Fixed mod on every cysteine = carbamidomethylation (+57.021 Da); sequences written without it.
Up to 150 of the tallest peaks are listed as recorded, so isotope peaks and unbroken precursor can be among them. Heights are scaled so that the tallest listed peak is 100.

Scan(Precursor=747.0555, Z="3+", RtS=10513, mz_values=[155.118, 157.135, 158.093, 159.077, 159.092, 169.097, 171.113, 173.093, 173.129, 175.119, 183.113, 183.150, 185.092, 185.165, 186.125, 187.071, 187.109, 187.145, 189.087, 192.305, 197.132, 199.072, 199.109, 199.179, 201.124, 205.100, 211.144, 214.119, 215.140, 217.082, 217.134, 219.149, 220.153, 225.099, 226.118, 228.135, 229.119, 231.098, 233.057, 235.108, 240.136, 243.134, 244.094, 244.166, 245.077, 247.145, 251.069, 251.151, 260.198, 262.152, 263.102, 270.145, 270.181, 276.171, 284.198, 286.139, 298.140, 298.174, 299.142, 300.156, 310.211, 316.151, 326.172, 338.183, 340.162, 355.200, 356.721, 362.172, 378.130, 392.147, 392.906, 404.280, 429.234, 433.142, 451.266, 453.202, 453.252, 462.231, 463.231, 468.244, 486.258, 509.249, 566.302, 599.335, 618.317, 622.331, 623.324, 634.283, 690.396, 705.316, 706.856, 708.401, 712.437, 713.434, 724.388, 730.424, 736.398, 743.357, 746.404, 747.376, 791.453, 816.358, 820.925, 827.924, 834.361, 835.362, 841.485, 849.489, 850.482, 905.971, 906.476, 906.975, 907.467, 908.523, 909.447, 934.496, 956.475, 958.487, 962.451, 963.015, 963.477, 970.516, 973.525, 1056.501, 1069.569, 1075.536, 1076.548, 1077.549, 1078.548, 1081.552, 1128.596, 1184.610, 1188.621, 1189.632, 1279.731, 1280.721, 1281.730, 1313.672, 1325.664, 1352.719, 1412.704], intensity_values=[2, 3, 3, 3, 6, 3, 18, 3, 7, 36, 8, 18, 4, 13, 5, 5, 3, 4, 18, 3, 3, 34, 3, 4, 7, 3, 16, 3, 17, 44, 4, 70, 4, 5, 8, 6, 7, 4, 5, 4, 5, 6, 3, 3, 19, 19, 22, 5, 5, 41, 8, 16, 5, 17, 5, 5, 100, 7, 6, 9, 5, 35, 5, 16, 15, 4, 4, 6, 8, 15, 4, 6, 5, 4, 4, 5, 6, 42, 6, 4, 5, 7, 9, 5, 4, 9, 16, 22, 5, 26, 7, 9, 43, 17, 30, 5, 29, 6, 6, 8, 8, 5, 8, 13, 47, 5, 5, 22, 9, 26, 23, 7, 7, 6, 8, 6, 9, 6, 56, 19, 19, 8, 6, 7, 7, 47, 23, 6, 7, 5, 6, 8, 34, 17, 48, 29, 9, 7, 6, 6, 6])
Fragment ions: y1 +R at 175.12, y2 +S at 262.15, y4 +AE at 462.23, y6 +GD at 634.28, y7 +A at 705.32, y8 +E at 834.36, y9 +K at 962.45, y10 +I at 1075.54, y11 +L at 1188.62, y12 +H at 1325.66, y13 +S at 1412.70, y13++ at 706.86, y15++ +LD at 820.93, y17++ +GL at 905.97, b2 +DT at 217.08, b3 +V at 316.15, b4 +L at 429.23, b5 +G at 486.26, b6 +L at 599.34, y1-NH3 at 158.09, y8-H2O at 816.36, b2-H2O at 199.07, b3-H2O at 298.14, b5-H2O at 468.24, a2 at 189.09, int DA-CO at 159.08, int LG at 171.11, int TV-CO at 173.13, int TV-H2O at 183.11, int DA at 187.07, int TV at 201.12, int SH at 225.10, int LD at 229.12, int AGD at 244.09, int HL at 251.15, int VLG at 270.18, int LGL at 284.20, int SHL at 338.18, int SHLI at 451.27, b3-H2O 13C at 299.14, y4 13C at 463.23, y8 13C at 835.36, y17++ 13C at 906.48, y17++ 13C2 at 906.98, y10 13C at 1076.55, y10 13C2 at 1077.55, y10 13C3 at 1078.55, y11 13C at 1189.63
Hits: {"DTVLGLLDSHLIKEAGDAESR": "99%"}
Error: -2.0 ppm | Explained intensity: 48% | Bonds covered: 16 of 20 | Residues the ladder does not order: D1-T2, L7-D8, G16-D17, A18-E19

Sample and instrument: The sample derives from Homo sapiens. Precursors were fragmented using HCD.